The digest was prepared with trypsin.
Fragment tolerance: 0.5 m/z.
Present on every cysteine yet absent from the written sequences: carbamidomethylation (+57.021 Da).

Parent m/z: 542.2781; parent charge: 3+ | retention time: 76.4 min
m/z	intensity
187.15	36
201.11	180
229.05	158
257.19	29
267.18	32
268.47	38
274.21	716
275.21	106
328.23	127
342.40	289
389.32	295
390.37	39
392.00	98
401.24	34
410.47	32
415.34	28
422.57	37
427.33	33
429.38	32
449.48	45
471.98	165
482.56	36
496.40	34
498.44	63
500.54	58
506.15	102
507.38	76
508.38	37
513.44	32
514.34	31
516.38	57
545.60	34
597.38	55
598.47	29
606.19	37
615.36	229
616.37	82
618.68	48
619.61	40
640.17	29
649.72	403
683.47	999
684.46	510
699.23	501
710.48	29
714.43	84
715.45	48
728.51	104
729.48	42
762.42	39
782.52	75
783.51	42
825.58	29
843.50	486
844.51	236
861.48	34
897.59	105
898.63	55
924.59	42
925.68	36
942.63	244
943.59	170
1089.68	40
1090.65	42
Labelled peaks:
y2: 274.21
b3: 328.23
y5++: 342.40
y3: 389.32
y3 13C: 390.37
y6++: 392.00
b4: 415.34
y7++: 449.48
b9++: 471.98
y8++: 506.15
a5: 516.38
b6: 615.36
b6 13C: 616.37
y11++: 649.72
y5: 683.47
y5 13C: 684.46
y12++: 699.23
b7-H2O: 710.48
b7: 728.51
b7 13C: 729.48
y6: 782.52
y6 13C: 783.51
b8: 843.50
b8 13C: 844.51
y7: 897.59
y7 13C: 898.63
b9-H2O: 924.59
b9: 942.63
b9 13C: 943.59
b10: 1089.68
Proposed peptides:
1. DLVSEALDVFFDVR [99%]
Mods: none | Precursor mass error: -1.2 ppm | Matched intensity: 79%